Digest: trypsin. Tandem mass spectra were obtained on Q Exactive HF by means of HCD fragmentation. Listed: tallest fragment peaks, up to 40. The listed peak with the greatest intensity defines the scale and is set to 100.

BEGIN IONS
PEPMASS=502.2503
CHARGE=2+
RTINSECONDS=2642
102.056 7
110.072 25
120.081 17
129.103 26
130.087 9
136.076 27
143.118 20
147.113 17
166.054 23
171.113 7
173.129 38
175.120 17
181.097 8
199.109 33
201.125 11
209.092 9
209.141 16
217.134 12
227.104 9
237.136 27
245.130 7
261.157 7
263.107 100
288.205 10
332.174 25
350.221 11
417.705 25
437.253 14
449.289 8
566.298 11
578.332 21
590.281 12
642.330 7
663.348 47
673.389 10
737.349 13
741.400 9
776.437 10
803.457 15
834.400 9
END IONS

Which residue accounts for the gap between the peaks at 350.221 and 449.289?
The two peaks differ by 99.068; this matches valine (V), residue mass 99.068.

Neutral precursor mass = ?
1002.486 Da = 2 × (m/z − 1.00728).

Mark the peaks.
166.054 is y(1) +M(+15.99), 263.107 is y(2) +P, 237.136 is b(2) +HV, 350.221 is b(3) +L, 449.289 is b(4) +V, 578.332 is b(5) +E, 741.400 is b(6) +Y, 199.109 is y(2)-64, 590.281 is y(5)-64, 209.141 is a(2), 102.056 is immonium E, 110.072 is immonium H, 136.076 is immonium Y

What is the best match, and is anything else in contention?
HVLVEYPM(+15.99)
Probability correct: 0.99

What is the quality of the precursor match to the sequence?
The theoretical value, m/z 502.2495, yields a relative error of +1.6 ppm.

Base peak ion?
The peak at m/z 263.107 belongs to y(2), i.e. the last 2 residues (PM), charge 1+.

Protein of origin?
Biliverdin reductase A (BLVRA, P53004), residues 93 to 100.

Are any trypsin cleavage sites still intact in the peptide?
None were missed.